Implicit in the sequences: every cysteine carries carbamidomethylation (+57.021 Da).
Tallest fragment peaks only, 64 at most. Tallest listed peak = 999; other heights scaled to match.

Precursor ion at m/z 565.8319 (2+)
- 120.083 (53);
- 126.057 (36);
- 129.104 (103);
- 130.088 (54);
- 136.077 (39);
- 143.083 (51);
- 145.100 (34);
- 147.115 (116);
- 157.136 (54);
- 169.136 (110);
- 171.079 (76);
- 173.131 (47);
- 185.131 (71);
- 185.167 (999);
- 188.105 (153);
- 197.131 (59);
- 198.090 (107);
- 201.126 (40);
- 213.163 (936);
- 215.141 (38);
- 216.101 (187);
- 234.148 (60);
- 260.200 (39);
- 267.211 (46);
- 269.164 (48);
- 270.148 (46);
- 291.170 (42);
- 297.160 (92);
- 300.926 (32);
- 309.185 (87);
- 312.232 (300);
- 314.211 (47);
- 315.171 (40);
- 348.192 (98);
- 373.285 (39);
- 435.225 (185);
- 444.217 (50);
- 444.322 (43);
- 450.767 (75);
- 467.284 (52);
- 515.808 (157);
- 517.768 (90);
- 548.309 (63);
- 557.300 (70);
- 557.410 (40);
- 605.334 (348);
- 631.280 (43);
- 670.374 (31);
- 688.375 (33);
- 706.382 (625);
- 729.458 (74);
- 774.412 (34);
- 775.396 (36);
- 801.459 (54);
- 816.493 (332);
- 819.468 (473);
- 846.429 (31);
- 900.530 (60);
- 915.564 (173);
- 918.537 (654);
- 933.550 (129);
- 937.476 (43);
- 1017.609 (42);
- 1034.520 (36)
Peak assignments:
mz,ion
147.115,y1 +K
260.200,y2 +L
373.285,y3 +L
444.322,y4 +A
557.410,y5 +I
729.458,y7 +GD
816.493,y8 +S
915.564,y9 +V
216.101,b2 +NT
315.171,b3 +V
129.104,y1-H2O
130.088,y1-NH3
198.090,b2-H2O
297.160,b3-H2O
188.105,a2
Proposed sequence: NTVSGDIALLK, 99%
Modifications: none; From protein: Serine--tRNA ligase (serS, A0AAW9K892); Protein's organism: Carnobacterium maltaromaticum; Observed mass: 1129.649 Da; Order taken from the database: N1-T2, G5-D6
Probable co-eluting peptide: LVVLTGLSGSGK/2 at m/z 565.85, with b2 213.163, y3 291.170, b3 312.232, y4 348.192, y5 435.225, y6 548.309, y7 605.334, y8 706.382, y9 819.468, y10 918.537, y11 1017.609

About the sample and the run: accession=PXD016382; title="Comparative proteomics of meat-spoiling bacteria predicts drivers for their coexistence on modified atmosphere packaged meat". Sample conditions: material: bacterial cells; medium: meat simulation medium; time: exponential growth phase. Protease for the digest: trypsin. Precursors were fragmented using HCD; instrument: Q Exactive HF-X.